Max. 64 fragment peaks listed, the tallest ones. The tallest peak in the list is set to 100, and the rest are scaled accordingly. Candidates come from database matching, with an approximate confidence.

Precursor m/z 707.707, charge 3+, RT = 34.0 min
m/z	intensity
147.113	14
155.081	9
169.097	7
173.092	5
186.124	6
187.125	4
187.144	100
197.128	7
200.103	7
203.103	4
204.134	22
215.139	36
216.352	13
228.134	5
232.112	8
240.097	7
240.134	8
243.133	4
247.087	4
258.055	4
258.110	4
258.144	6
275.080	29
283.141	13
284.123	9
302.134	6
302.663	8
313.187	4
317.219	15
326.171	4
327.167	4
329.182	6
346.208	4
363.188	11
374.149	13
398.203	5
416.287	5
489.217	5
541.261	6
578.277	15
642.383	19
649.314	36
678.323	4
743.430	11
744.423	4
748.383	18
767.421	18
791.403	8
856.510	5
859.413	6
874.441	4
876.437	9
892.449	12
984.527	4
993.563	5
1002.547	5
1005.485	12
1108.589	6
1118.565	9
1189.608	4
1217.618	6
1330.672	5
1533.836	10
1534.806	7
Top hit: TLNC[+57.0215]VPAASVDHLTPEVLGK
Match confidence: 99%
Chemical formula: C92H153N25O30S
Calculated monoisotopic mass: 2120.0936 Da
Explained intensity: 59%
Bond coverage: 13 of 19
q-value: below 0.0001
Protein: T-complex protein 1 subunit delta (EmuJ_000909400, A0A068YGI4)
Position in protein: 328-347
Residues the ladder does not order: T1-L2, P6-V10, P15-E16
Fragment ions: 187.144 is a2 | 215.139 is b2 | 275.080 is int(NC[+57.0215]) | 204.134 is y2 | 642.383 is y6 | 767.421 is y15++ | 317.219 is y3 | 147.113 is y1 | 374.149 is int(NC[+57.0215]V) | 743.430 is y7 | 1533.836 is y15 | 284.123 is int(SVD-H2O) | 240.134 is int(PAA) | 197.128 is b2-H2O | 169.097 is int(PA) | 258.144 is int(ASV) | 186.124 is y2-H2O | 329.182 is b3 | 302.134 is int(SVD) | 1108.589 is y10 | 541.261 is int(PAASVD) | 416.287 is y4 | 856.510 is y8 | 993.563 is y9 | 489.217 is b4 | 228.134 is int(LN) | 327.167 is int(PAAS) | 313.187 is y6-NH3++ | 326.171 is int(PEV) | 247.087 is int(NC[+57.0215]-CO)

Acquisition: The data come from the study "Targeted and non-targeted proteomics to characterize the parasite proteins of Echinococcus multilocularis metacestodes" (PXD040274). The sample material stems from Echinococcus multilocularis. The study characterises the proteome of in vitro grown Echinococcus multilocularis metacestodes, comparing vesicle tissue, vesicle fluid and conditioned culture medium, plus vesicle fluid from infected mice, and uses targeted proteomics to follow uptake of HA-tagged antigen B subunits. Experimental condition: material: metacestode vesicle tissue; method: nanoLC C18, Q Exactive, data-dependent label-free. Digestion protease: trypsin. Method used for fragmentation: HCD.